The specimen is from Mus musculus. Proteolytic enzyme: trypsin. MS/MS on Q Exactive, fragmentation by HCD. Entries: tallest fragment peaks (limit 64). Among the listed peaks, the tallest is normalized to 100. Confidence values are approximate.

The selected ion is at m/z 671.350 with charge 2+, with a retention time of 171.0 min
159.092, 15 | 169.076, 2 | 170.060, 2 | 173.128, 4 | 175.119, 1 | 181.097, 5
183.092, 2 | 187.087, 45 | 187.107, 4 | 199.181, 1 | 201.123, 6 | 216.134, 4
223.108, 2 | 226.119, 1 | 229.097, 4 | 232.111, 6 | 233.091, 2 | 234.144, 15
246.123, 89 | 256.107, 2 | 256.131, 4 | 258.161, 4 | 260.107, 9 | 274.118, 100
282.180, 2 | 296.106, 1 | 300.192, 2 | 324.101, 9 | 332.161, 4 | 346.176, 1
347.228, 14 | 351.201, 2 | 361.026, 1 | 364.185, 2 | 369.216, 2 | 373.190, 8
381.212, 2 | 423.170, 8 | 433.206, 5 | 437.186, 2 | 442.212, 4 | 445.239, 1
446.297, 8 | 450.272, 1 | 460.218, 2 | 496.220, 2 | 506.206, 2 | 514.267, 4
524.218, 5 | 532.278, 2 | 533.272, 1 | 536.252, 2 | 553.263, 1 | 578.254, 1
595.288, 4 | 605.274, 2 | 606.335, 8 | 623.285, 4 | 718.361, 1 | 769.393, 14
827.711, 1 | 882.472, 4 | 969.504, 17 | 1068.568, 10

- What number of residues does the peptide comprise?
  11 residues long.

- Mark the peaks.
  234.144 = y(2) +SK; 347.228 = y(3) +L; 446.297 = y(4) +V; 769.393 = y(6) +YC(cam); 882.472 = y(7) +L; 969.504 = y(8) +S; 1068.568 = y(9) +V; 274.118 = b(2) +SW; 373.190 = b(3) +V; 460.218 = b(4) +S; 216.134 = y(2)-H2O; 256.107 = b(2)-H2O; 442.212 = b(4)-H2O; 718.361 = b(6)-H2O; 246.123 = a(2); 173.128 = int. SL-CO; 187.107 = int. VS; 201.123 = int. SL; 232.111 = int. C(cam)V-CO; 260.107 = int. C(cam)V; 282.180 = int. VSL-H2O; 296.106 = int. YC(cam)-CO; 300.192 = int. VSL; 324.101 = int. YC(cam); 346.176 = int. SLY-H2O; 364.185 = int. SLY; 423.170 = int. YC(cam)V; 437.186 = int. LYC(cam); 524.218 = int. SLYC(cam); 536.252 = int. LYC(cam)V; 159.092 = immonium W

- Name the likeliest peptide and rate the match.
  {"SWVSLYC(cam)VLSK": "99%"}

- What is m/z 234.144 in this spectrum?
  The annotation at m/z 234.144 is y(2), which stands for the last 2 residues (SK), charge 1+.

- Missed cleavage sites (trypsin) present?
  The peptide contains none.

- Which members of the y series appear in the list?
  y2, y3, y4, y6, y7, y8 and y9.